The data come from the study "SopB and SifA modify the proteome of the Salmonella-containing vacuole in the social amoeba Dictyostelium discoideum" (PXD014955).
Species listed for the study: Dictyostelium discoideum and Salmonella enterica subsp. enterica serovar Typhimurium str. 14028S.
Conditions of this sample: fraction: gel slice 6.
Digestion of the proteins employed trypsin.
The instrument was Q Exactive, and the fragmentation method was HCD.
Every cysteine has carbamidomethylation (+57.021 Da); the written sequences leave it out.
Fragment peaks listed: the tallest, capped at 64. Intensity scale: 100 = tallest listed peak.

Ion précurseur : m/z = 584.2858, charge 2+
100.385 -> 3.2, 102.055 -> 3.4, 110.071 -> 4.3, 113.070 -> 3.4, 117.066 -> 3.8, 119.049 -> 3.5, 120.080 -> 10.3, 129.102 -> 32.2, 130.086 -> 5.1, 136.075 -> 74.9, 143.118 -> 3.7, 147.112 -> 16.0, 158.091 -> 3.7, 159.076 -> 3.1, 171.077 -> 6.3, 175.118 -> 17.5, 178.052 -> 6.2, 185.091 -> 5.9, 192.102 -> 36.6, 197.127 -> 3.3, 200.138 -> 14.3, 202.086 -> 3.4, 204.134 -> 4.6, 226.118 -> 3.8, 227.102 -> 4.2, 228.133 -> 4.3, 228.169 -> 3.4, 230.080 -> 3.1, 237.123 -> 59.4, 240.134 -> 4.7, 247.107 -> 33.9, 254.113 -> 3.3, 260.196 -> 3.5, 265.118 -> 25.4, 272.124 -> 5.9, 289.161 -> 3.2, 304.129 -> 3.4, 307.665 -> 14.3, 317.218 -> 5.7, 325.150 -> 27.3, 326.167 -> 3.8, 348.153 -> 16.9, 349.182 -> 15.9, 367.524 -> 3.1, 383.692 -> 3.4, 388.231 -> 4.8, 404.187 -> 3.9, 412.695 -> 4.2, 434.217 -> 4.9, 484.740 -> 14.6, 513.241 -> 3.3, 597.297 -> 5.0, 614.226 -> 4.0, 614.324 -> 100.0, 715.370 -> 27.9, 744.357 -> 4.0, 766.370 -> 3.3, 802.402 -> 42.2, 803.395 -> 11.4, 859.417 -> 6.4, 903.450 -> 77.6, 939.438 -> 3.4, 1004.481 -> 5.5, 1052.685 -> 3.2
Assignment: YTTSTPEVNR (confidence 99%)
Modifications: none
Chemical formula: C49H78N14O19
Theoretical neutral mass: 1166.5568 Da
Intensity explained: 63%
From protein: Putative uncharacterized protein DDB_G0284097 (DDB_G0284097, Q54Q48)
Taxon: Dictyostelium discoideum
Explained peaks: {"175.118": "y1 +R", "289.161": "y2 +N", "388.231": "y3 +V", "614.324": "y5 +PE", "307.665": "y5 2+", "715.370": "y6 +T", "802.402": "y7 +S", "903.450": "y8 +T", "265.118": "b2 +YT", "158.091": "y1-NH3", "597.297": "y5-NH3", "349.182": "y6-H2O 2+", "247.107": "b2-H2O", "348.153": "b3-H2O", "237.123": "a2", "227.102": "internal PE", "326.167": "internal PEV", "102.055": "immonium E", "136.075": "immonium Y"}